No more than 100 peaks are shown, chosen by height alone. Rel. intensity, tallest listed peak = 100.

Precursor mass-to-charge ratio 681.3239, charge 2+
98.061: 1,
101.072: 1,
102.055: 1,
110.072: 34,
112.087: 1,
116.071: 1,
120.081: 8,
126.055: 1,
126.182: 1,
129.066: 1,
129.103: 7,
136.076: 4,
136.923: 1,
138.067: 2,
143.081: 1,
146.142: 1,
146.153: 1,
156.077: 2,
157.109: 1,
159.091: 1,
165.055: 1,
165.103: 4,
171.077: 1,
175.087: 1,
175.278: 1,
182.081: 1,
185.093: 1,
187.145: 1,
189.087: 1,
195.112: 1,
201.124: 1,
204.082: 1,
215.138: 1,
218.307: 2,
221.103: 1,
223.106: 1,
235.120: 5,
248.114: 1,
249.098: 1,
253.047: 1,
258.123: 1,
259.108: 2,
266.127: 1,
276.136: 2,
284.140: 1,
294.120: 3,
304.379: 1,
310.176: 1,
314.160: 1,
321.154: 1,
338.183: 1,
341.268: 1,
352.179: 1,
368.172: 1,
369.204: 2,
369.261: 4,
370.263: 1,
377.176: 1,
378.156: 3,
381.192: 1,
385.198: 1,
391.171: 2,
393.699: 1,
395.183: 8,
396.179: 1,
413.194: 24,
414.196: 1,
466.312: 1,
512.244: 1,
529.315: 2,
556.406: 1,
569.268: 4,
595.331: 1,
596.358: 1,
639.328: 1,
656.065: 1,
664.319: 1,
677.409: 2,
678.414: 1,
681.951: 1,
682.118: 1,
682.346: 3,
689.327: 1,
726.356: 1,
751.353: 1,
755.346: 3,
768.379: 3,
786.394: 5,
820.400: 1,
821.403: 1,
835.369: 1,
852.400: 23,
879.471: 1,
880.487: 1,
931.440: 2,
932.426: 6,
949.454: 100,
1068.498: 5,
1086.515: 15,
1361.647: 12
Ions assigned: {"182.081": "y(1) +Y", "338.183": "y(2) +R", "512.244": "y(4) +SS", "569.268": "y(5) +G", "755.346": "y(6) +W", "852.400": "y(7) +P", "949.454": "y(8) +P", "1086.515": "y(9) +H", "276.136": "b(2) +FQ", "413.194": "b(3) +H", "321.154": "y(2)-17", "835.369": "y(7)-17", "931.440": "y(8)-18", "932.426": "y(8)-17", "1068.498": "y(9)-18", "258.123": "b(2)-18", "259.108": "b(2)-17", "395.183": "b(3)-18", "385.198": "a(3)", "1361.647": "p", "195.112": "internal-PP", "235.120": "internal-HP", "266.127": "internal-QH", "284.140": "internal-PW", "381.192": "internal-PPW", "101.072": "imm Q", "110.072": "imm H", "112.087": "imm R-17", "120.081": "imm F", "136.076": "imm Y", "159.091": "imm W", "414.196": "b(3) M+1"}
Proposed peptide: FQHPPWGSSRY
Conf.: 99%
Other candidates: none found
PTMs: none
Calculated mass: 1360.6313 Da
Error: +1.5 ppm
Intensity explained: 79%
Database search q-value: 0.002
Species: Homo sapiens
Measured neutral mass: 1360.633 Da
Order not shown by the fragments: F1-Q2

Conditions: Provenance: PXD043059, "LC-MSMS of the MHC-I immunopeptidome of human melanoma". Species of origin: Homo sapiens. Sample conditions: extract: MHC class I immunoprecipitated peptides. Prep note: protease digestion skipped. The measurements were made on orbitrap.